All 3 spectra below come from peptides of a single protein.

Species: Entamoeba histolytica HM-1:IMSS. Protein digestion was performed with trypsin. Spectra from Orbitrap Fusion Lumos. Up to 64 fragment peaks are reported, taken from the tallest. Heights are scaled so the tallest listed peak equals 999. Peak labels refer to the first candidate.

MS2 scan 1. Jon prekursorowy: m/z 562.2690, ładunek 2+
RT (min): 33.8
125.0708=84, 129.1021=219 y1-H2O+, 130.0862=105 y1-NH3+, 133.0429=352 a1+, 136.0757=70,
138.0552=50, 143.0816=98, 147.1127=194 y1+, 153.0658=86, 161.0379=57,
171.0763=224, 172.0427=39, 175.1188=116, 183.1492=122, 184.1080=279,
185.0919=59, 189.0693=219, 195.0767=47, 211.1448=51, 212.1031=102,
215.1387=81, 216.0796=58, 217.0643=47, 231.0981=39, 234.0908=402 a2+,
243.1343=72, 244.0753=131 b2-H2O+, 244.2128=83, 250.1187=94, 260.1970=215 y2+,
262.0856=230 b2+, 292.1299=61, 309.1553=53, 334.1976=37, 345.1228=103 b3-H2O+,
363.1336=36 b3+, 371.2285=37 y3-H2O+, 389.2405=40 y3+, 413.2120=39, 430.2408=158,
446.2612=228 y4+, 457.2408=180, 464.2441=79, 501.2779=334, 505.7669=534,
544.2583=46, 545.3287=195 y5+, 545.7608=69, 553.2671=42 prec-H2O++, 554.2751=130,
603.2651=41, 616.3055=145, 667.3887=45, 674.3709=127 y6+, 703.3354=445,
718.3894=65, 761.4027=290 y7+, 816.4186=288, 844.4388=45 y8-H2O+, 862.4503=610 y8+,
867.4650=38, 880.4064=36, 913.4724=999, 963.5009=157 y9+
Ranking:
- C(+57.02)TTSEVGELK - 0.99
Likely also present: NPPLSDAPGTR [z=2] - y1+ 175.1188, b2+ 212.1031, b3+ 309.1553, y4+ 430.2408, y5+ 501.2779, y6+ 616.3055, y7+ 703.3354, y8+ 816.4186, y9+ 913.4724

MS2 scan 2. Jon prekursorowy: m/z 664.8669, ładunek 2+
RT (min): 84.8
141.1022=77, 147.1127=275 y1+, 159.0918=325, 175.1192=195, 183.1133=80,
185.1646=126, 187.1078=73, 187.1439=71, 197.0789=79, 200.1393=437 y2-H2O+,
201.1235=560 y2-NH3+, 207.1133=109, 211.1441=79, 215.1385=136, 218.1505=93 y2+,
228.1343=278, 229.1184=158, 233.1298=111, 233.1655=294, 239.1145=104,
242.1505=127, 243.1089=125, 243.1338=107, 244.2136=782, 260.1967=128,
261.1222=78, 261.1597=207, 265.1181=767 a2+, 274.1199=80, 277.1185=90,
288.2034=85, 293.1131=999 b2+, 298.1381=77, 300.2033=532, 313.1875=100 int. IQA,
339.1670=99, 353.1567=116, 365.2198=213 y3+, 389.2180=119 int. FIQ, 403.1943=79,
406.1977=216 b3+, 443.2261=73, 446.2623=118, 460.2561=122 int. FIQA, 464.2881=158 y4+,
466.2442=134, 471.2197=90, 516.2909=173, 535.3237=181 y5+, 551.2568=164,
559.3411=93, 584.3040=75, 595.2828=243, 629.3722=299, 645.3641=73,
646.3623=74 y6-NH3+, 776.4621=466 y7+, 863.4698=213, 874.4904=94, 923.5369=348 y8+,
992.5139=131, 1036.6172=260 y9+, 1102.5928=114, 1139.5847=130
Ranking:
- YELFIQAVFAK - 0.99

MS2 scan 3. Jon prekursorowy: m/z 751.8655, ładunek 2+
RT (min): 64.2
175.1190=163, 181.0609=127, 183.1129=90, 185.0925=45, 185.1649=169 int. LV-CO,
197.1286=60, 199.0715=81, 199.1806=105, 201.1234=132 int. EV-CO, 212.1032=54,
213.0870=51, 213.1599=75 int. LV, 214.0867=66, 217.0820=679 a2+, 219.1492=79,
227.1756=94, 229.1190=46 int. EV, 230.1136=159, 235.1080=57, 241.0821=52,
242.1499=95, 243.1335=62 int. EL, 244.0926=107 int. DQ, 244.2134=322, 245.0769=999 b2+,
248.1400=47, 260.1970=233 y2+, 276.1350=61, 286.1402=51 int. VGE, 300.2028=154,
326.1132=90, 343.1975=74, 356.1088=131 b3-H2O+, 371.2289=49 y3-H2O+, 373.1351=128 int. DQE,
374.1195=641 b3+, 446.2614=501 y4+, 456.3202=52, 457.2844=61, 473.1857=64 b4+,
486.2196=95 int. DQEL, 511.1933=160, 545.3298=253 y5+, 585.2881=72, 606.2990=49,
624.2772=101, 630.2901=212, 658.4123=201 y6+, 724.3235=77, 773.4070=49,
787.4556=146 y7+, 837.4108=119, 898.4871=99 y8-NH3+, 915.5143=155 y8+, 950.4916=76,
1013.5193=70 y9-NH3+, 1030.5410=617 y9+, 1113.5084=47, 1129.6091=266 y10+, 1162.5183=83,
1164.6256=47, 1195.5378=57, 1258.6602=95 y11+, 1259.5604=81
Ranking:
- DEEVDQELVGELK - 0.99

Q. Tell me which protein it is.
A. Calmodulin, putative (EHI_023500, C4LUQ9).

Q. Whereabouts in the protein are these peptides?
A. DEEVDQELVGELK (6-18), CTTSEVGELK (121-130), YELFIQAVFAK (142-152).

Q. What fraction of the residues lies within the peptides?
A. covered=34; length=153 residues; coverage=22%